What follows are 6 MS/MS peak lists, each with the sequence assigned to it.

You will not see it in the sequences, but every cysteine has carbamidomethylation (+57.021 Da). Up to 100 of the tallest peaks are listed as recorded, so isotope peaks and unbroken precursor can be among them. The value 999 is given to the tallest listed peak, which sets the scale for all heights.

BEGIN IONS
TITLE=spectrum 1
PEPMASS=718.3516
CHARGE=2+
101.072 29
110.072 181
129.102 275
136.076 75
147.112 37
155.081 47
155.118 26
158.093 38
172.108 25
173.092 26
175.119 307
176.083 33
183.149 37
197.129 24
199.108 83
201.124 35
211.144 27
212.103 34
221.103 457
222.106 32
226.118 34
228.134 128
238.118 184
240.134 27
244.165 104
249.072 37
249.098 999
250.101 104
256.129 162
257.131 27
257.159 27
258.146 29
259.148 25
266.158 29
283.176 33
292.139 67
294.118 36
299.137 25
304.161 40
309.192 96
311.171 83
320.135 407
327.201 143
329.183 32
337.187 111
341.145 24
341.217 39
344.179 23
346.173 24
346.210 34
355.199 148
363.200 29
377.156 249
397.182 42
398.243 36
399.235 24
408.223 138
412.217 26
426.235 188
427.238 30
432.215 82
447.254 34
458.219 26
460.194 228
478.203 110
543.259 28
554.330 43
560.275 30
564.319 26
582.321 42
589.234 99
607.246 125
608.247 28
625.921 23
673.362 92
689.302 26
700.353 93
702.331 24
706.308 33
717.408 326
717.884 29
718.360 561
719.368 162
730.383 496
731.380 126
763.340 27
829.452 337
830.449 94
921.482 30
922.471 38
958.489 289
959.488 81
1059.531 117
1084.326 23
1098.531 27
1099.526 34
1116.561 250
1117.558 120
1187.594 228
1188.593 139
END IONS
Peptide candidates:
  (-17.03)-QHAGTEVGLQQER: almost certain, 99%
Matched peaks: 249.098 (b2), 730.383 (y6), 221.103 (a2), 320.135 (b3), 829.452 (y7), 175.119 (y1), 958.489 (y8), 1116.561 (y10), 377.156 (b4), 1187.594 (y11), 460.194 (b5-H2O), 110.072 (H immonium), 1188.593 (y11 M+1), 731.380 (y6 M+1), 607.246 (b6), 1117.558 (y10 M+1), 1059.531 (y9), 478.203 (b5), 250.101 (b2 M+1), 589.234 (b6-H2O), 830.449 (y7 M+1), 673.362 (y5), 432.215 (y3), 959.488 (y8 M+1), 292.139 (a3), 304.161 (y2), 158.093 (y1-NH3), 1099.526 (y10-NH3), 706.308 (b7), 222.106 (a2 M+1), 560.275 (y4), 101.072 (Q immonium), 608.247 (b6 M+1), 763.340 (b8)

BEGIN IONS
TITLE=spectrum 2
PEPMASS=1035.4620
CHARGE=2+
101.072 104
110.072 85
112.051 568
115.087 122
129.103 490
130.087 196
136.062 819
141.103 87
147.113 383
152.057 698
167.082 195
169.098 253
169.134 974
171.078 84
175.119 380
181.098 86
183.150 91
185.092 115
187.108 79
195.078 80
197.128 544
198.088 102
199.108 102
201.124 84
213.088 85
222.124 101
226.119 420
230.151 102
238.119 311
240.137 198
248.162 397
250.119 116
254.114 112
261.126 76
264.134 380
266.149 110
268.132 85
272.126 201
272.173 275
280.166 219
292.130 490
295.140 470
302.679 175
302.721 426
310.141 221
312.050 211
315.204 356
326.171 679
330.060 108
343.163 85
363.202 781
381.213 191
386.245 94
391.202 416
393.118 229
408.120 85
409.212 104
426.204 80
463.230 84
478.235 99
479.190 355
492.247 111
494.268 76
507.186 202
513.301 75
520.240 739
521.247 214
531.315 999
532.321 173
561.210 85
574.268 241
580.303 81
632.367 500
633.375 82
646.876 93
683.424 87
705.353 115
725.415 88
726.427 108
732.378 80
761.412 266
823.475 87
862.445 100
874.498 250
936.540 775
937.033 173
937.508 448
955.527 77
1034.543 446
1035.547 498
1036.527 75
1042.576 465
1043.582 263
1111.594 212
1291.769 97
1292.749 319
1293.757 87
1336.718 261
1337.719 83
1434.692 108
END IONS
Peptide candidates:
  (+42.01)-ST(+79.97)PVEPQS(+79.97)PALETPSVTK: highly likely, 85%
  (+42.01)-S(+79.97)TPVEPQS(+79.97)PALETPSVTK: less likely, 10%
Too few site-determining ions to place the modification firmly.
Matched peaks for the leading candidate: 531.315 (y5), 326.171 (int(PVE)), 632.367 (y6), 129.103 (y1-H2O), 1042.576 (y10), 248.162 (y2), 147.113 (y1), 479.190 (a4), 761.412 (y7), 1043.582 (y10 M+1), 1336.718 (y13-H3PO4), 874.498 (y8), 393.118 (int(PQS(+79.97))), 310.141 (b3-H3PO4), 1111.594 (y11-H3PO4), 507.186 (b4), 130.087 (y1-NH3), 532.321 (y5 M+1), 1434.692 (y13), 409.212 (b4-H3PO4), 101.072 (Q immonium), 230.151 (y2-H2O), 561.210 (int(PQS(+79.97)PA)), 408.120 (b3), 213.088 (b2-H3PO4), 1337.719 (y13-H3PO4 M+1), 633.375 (y6 M+1), 513.301 (y5-H2O)

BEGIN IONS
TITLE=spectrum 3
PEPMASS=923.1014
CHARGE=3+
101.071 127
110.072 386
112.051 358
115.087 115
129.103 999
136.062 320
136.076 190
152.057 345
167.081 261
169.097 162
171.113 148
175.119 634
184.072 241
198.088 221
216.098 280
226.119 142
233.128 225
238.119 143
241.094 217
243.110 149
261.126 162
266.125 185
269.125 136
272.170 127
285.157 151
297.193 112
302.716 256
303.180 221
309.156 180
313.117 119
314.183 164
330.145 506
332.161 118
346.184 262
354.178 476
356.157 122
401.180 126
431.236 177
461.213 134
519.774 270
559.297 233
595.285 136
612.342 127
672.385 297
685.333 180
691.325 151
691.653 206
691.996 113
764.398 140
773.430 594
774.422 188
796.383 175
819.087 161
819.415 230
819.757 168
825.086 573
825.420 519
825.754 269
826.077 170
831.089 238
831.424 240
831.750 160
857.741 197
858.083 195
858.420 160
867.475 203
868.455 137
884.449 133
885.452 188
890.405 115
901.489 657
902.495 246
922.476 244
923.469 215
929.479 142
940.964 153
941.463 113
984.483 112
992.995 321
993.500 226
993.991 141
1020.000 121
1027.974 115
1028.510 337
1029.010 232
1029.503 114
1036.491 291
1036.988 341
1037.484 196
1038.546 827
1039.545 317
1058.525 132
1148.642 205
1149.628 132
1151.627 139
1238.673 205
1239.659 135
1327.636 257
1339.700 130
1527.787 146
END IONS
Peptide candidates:
  LGNS(+79.97)PYASQNQSTTSIHQTLQQQR: almost certain, 99%
Matched peaks: 1038.546 (y8), 901.489 (y7), 175.119 (y1), 773.430 (y6), 354.178 (b4-H3PO4), 110.072 (H immonium), 1028.510 (y18++), 992.995 (y17++), 1039.545 (y8 M+1), 672.385 (y5), 519.774 (y8++), 902.495 (y7 M+1), 559.297 (y4), 1029.010 (y18++ M+1), 993.500 (y17++ M+1), 303.180 (y2), 1238.673 (y10), 136.076 (Y immonium), 885.452 (y15++), 685.333 (b7-H3PO4), 431.236 (y3), 940.964 (y16-NH3++), 285.157 (b3), 171.113 (b2), 1527.787 (y13), 764.398 (y13++), 1151.627 (y9), 884.449 (y7-NH3), 1339.700 (y11), 101.071 (Q immonium), 401.180 (int(ASQN)), 1020.000 (y18-NH3++), 332.161 (int(PYA)), 1029.503 (y18++ M+2), 941.463 (y16-NH3++ M+1), 984.483 (y17-NH3++)

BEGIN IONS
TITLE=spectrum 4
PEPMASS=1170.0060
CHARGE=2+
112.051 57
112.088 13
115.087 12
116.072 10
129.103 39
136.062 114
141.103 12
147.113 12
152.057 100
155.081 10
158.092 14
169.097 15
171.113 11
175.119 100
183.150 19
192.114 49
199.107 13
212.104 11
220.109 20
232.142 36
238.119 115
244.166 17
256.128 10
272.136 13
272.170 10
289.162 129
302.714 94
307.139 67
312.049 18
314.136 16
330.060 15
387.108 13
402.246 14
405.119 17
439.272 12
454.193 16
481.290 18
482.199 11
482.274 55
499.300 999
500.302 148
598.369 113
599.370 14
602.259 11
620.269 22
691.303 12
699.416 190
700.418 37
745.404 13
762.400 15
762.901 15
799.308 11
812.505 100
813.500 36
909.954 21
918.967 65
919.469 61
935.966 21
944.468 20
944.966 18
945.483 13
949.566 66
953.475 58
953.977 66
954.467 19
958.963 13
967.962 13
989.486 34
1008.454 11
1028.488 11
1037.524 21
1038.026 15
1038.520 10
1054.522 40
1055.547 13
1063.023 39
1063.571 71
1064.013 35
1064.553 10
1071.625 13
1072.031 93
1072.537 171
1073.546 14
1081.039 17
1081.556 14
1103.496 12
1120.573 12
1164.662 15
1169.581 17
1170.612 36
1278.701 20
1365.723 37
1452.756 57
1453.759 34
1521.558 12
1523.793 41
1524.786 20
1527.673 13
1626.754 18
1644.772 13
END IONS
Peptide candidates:
  S(+79.97)PAS(+79.97)PTDASSNTNHLTVPIGGR: highly likely, 95%
Matched peaks: 499.300 (y5), 699.416 (y7), 500.302 (y5 M+1), 289.162 (y3), 238.119 (b3-H3PO4), 598.369 (y6), 812.505 (y8), 175.119 (y1), 953.977 (y19-H3PO4++ M+1), 949.566 (y9), 918.967 (y18++), 919.469 (y18++ M+1), 953.475 (y19-H3PO4++), 1452.756 (y14), 482.274 (y5-NH3), 1523.793 (y15), 1365.723 (y13), 700.418 (y7 M+1), 232.142 (y2), 1453.759 (y14 M+1), 909.954 (y18-H2O++), 1037.524 (y21-H3PO4++), 1524.786 (y15 M+1), 1278.701 (y12), 405.119 (b4-H3PO4), 314.136 (int(PTD)), 1164.662 (y11), 762.901 (y15++ M+1), 169.097 (int(PA)), 1038.026 (y21-H3PO4++ M+1), 762.400 (y15++), 402.246 (y4), 158.092 (y1-NH3), 599.370 (y6 M+1), 272.136 (y3-NH3), 112.088 (R-NH3 immonium), 199.107 (int(PT)), 141.103 (int(PA-CO)), 171.113 (int(IG)), 1038.520 (y21-H3PO4++ M+2)

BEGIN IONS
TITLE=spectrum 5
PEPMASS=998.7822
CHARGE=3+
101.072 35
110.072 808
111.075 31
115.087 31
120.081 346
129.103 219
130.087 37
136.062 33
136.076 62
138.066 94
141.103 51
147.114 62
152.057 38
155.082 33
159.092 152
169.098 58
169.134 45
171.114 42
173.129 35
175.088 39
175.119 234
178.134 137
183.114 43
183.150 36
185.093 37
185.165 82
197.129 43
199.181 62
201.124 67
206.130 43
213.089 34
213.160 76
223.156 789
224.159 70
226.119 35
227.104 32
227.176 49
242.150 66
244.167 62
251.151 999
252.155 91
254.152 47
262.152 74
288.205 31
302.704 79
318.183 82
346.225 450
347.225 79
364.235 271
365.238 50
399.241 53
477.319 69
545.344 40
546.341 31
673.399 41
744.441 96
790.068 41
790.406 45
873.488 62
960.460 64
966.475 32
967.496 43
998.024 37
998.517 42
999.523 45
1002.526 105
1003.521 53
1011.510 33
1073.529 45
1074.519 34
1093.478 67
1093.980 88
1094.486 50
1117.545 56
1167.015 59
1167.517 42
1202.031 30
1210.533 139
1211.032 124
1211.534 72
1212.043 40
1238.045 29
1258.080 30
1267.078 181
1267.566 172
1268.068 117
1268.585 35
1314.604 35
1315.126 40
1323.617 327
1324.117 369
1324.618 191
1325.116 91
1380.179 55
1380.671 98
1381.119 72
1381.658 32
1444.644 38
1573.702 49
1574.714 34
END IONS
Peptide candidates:
  HLILSFPERDDES(+79.97)EEDEEAQSAVLR: almost certain, 99%
Matched peaks: 251.151 (b2), 110.072 (H immonium), 223.156 (a2), 346.225 (b3-H2O), 1324.117 (y23-H3PO4++ M+1), 120.081 (F immonium), 1323.617 (y23-H3PO4++), 364.235 (b3), 175.119 (y1), 1324.618 (y23-H3PO4++ M+2), 1267.078 (y22-H3PO4++), 1210.533 (y21-H3PO4++), 1211.032 (y21-H3PO4++ M+1), 1002.526 (y9), 1380.671 (y24-H3PO4++ M+1), 744.441 (y7), 252.155 (b2 M+1), 1325.116 (y23-H3PO4++ M+3), 1093.980 (y19-H3PO4++ M+1), 185.165 (int(VL-CO)), 347.225 (b3-H2O M+1), 213.160 (int(VL)), 1211.534 (y21-H3PO4++ M+2), 224.159 (a2 M+1), 477.319 (b4), 1093.478 (y19-H3PO4++), 201.124 (int(LS)), 873.488 (y8), 199.181 (int(LI-CO)), 1167.015 (y20-H3PO4++), 1117.545 (y10), 1380.179 (y24-H3PO4++), 1003.521 (y9 M+1), 1094.486 (y19-H3PO4++ M+2), 365.238 (b3 M+1), 1573.702 (y14-H3PO4), 227.176 (int(LI)), 183.114 (int(LS-H2O)), 1167.517 (y20-H3PO4++ M+1), 171.114 (int(AV)), 673.399 (y6), 545.344 (y5), 1212.043 (y21-H3PO4++ M+3), 1444.644 (y13-H3PO4), 173.129 (int(LS-CO)), 101.072 (Q immonium), 1574.714 (y14-H3PO4 M+1), 227.104 (int(PE)), 288.205 (y2), 111.075 (H immonium M+1)

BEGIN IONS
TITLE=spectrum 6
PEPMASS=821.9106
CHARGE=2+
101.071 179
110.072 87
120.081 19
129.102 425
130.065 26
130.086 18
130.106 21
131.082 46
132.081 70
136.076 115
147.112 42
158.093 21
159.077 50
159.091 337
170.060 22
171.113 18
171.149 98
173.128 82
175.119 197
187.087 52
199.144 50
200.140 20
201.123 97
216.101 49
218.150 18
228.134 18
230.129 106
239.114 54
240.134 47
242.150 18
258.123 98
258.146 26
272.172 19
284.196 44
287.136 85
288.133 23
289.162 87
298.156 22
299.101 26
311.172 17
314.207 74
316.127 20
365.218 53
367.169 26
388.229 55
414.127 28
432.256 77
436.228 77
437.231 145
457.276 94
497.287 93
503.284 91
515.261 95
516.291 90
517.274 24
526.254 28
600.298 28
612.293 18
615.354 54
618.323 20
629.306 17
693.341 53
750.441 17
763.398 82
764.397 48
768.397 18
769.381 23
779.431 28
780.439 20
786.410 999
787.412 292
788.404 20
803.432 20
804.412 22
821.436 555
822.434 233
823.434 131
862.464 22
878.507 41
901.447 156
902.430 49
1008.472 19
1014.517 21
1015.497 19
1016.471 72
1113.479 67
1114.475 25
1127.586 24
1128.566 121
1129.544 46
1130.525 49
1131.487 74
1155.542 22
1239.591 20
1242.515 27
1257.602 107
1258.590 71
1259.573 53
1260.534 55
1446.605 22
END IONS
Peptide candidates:
  AWKENLDPAGESGIR: almost certain, 98%
Matched peaks: 786.410 (y8), 159.091 (W immonium), 787.412 (y8 M+1), 175.119 (y1), 901.447 (y9), 1128.566 (y11), 1257.602 (y12), 230.129 (a2), 258.123 (b2), 515.261 (b4), 432.256 (y4), 240.134 (int(SGI-H2O)), 258.146 (int(SGI)), 769.381 (y8-NH3), 158.093 (y1-NH3), 1014.517 (y10), 618.323 (y6), 1239.591 (y12-H2O), 1008.472 (b9-NH3), 768.397 (y8-H2O), 629.306 (b5)

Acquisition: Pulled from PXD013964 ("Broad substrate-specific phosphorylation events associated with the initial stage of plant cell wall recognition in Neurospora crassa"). Sample: Neurospora crassa. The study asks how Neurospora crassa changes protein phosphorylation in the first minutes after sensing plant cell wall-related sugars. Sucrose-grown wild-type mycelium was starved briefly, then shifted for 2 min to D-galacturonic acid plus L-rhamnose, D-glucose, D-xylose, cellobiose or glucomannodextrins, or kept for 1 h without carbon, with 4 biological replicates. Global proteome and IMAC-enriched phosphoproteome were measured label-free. Protease: trypsin. Analysis was carried out on Q Exactive.